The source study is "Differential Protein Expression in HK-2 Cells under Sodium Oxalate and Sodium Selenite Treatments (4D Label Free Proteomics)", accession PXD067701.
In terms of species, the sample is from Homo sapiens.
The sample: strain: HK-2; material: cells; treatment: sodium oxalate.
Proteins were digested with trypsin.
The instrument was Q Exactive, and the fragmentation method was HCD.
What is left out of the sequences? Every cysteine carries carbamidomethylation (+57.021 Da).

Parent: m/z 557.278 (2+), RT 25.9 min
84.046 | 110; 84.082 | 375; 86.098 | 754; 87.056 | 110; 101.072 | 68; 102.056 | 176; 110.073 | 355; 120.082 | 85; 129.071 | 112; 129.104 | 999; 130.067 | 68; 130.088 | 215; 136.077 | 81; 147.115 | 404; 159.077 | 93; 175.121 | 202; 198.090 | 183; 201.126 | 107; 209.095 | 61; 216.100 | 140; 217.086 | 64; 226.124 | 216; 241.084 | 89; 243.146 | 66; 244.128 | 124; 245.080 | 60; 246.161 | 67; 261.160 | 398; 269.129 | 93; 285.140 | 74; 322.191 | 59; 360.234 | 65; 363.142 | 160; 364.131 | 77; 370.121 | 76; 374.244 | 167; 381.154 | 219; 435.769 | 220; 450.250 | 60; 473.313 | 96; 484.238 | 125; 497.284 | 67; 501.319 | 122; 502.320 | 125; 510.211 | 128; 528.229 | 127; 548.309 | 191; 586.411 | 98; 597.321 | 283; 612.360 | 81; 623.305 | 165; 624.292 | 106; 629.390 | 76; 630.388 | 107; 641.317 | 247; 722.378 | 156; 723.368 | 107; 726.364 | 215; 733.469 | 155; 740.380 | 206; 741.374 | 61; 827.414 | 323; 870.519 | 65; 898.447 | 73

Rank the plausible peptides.
AGSATEFQFR
Reliability: 99%

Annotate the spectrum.
84.046 immonium E-H2O | 101.072 a2 | 102.056 immonium E | 120.082 immonium F | 175.121 y1 | 198.090 b3-H2O | 216.100 b3 | 269.129 b4-H2O | 322.191 y2 | 450.250 y3 | 484.238 y8-H2O++ | 597.321 y4 | 726.364 y5 | 827.414 y6 | 898.447 y7

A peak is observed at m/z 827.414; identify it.
m/z 827.414, ion y6, the last 6 residues (TEFQFR), charge 1+.

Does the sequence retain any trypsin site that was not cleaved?
Zero.

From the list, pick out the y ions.
y1, y2, y3, y4, y5, y6 and y7.

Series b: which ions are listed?
b3.